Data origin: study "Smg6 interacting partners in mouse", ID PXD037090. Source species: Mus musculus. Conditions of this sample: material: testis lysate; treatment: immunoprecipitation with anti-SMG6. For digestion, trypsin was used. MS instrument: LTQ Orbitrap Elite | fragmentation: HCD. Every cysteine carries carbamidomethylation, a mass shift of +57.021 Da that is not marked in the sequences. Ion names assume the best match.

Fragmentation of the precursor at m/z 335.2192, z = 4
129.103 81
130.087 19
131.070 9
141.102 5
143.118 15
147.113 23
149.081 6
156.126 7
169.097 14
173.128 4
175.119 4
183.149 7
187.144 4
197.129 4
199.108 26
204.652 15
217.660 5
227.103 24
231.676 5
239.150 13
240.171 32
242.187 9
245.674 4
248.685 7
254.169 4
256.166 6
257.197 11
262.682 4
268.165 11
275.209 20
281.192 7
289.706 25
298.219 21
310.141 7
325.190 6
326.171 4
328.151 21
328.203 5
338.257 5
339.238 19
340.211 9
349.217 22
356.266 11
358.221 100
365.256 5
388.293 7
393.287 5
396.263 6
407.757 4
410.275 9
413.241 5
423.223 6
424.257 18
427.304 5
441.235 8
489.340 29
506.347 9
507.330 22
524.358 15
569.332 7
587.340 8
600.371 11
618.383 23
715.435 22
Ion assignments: y(1) = 175.119, y(6) = 715.435, y(6)²⁺ = 358.221, y(6)³⁺ = 239.150, y(7)²⁺ = 407.757, b(4) = 427.304, b(5) = 524.358, b(5)²⁺ = 262.682, b(3)-H2O = 281.192, b(3)-H2O²⁺ = 141.102, b(4)-NH3 = 410.275, b(5)-H2O = 506.347, b(5)-NH3 = 507.330, b(5)-NH3²⁺ = 254.169, a(2) = 143.118, internal PVA = 268.165, internal KPVA = 396.263
Ranked matches:
* IGKKPVAKMPLR	40%
* other	60%